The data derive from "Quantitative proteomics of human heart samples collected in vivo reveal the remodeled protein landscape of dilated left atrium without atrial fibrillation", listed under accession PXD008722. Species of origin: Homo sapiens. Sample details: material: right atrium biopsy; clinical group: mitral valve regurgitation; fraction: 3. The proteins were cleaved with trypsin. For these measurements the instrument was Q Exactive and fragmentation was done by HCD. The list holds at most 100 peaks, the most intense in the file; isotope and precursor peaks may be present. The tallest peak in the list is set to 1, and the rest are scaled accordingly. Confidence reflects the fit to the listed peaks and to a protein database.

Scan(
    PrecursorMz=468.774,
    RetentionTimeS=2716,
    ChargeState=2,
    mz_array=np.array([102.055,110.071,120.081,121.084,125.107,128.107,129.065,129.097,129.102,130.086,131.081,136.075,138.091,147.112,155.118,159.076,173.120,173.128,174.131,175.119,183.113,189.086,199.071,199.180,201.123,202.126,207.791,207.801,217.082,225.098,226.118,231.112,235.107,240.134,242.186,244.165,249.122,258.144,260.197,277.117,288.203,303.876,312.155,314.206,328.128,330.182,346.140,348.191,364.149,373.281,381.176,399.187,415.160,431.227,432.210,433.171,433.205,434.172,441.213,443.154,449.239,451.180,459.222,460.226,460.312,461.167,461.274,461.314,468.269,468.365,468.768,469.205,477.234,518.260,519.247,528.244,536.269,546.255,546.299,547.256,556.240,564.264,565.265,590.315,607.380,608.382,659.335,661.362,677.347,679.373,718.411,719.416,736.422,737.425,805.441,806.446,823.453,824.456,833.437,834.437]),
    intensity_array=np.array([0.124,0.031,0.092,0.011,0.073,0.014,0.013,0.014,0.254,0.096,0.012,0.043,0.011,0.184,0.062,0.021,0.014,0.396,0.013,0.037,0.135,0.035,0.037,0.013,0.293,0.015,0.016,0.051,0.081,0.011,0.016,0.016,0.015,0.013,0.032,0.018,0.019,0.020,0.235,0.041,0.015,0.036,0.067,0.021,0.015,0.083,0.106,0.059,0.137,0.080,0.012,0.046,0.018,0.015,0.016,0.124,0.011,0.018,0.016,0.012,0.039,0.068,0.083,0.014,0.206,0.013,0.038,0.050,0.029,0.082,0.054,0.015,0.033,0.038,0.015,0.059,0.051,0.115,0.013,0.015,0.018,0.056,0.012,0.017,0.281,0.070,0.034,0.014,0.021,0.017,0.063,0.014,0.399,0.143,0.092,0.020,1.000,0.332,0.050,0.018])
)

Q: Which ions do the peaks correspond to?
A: [(147.112, "y1"), (260.197, "y2"), (373.281, "y3"), (460.312, "y4"), (607.380, "y5"), (736.422, "y6"), (823.453, "y7"), (201.123, "b2"), (477.234, "b4"), (564.264, "b5"), (677.347, "b6"), (129.102, "y1-H2O"), (130.086, "y1-NH3"), (242.186, "y2-H2O"), (718.411, "y6-H2O"), (805.441, "y7-H2O"), (183.113, "b2-H2O"), (312.155, "b3-H2O"), (459.222, "b4-H2O"), (546.255, "b5-H2O"), (659.335, "b6-H2O"), (173.128, "a2"), (449.239, "a4"), (536.269, "a5"), (189.086, "internal-SE-CO"), (199.071, "internal-SE-H2O"), (217.082, "internal-SE"), (235.107, "internal-FS"), (249.122, "internal-EF-CO"), (277.117, "internal-EF"), (314.206, "internal-SLL"), (330.182, "internal-FSL-H2O"), (346.140, "internal-SEF-H2O"), (348.191, "internal-FSL"), (364.149, "internal-SEF"), (451.180, "internal-SEFS"), (461.274, "internal-FSLL"), (102.055, "immonium E"), (120.081, "immonium F"), (121.084, "immonium F M+1"), (174.131, "a2 M+1"), (202.126, "b2 M+1"), (460.226, "b4-H2O M+1"), (461.314, "y4 M+1"), (547.256, "b5-H2O M+1"), (565.265, "b5 M+1"), (608.382, "y5 M+1"), (719.416, "y6-H2O M+1"), (737.425, "y6 M+1"), (806.446, "y7-H2O M+1"), (824.456, "y7 M+1")]

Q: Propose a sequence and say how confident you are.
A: LSEFSLLK
Match probability: 99%

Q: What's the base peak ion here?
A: m/z 823.453 is labelled y7, which refers to the last 7 residues (SEFSLLK), charge 1+.

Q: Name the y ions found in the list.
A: y1, y2, y3, y4, y5, y6 and y7.

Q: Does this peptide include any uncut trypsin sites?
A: Missed sites: 0.